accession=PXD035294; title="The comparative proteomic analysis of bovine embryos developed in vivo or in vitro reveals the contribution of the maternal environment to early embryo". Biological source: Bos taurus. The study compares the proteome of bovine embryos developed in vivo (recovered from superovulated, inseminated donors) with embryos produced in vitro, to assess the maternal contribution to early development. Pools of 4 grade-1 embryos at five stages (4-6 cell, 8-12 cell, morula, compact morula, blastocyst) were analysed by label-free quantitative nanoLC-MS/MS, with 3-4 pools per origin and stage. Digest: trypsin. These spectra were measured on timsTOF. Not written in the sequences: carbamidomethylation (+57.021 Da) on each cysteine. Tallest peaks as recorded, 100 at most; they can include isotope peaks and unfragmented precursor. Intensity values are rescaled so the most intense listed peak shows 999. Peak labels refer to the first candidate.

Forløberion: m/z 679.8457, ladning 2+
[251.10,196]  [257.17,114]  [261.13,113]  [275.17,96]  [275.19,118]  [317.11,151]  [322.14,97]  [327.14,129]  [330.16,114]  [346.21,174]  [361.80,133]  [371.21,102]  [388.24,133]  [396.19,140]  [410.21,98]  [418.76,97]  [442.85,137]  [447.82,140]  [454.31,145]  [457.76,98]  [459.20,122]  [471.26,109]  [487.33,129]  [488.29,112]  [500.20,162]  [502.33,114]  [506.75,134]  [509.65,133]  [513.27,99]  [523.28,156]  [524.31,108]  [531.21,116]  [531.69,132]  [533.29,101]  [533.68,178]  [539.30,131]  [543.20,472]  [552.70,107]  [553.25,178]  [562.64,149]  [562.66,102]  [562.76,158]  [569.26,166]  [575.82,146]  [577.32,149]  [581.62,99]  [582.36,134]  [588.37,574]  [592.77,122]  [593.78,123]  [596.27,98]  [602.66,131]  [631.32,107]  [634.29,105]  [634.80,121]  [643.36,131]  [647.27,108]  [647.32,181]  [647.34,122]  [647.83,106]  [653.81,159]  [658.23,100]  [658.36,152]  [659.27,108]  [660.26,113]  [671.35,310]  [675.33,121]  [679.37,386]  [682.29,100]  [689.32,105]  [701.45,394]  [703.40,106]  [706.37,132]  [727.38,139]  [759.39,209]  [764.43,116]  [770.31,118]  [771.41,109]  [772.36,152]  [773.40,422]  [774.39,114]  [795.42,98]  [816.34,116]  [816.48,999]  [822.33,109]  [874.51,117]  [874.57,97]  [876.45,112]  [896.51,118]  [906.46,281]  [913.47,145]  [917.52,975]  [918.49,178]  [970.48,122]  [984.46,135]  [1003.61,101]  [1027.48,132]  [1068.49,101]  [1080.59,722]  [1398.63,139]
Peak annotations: 275.17 = y2 | 588.37 = y5 | 701.45 = y6 | 816.48 = y7 | 917.52 = y8 | 1080.59 = y9 | 543.20 = b4 | 658.23 = b5 | 251.10 = a2 | 330.16 = internal TDL
Matches:
#1 DYYTDLSILQK (99%)
Modifications: none
Molecular formula: C62H95N13O21
Calculated mass: 1357.6765 Da
Precursor error: +0.2 ppm
Share of listed intensity explained: 27%
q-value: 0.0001
Taxon: Bos taurus
Observed mass: 1357.677 Da
Stretches of unproven order: D1-Y2, S7-L9, Q10-K11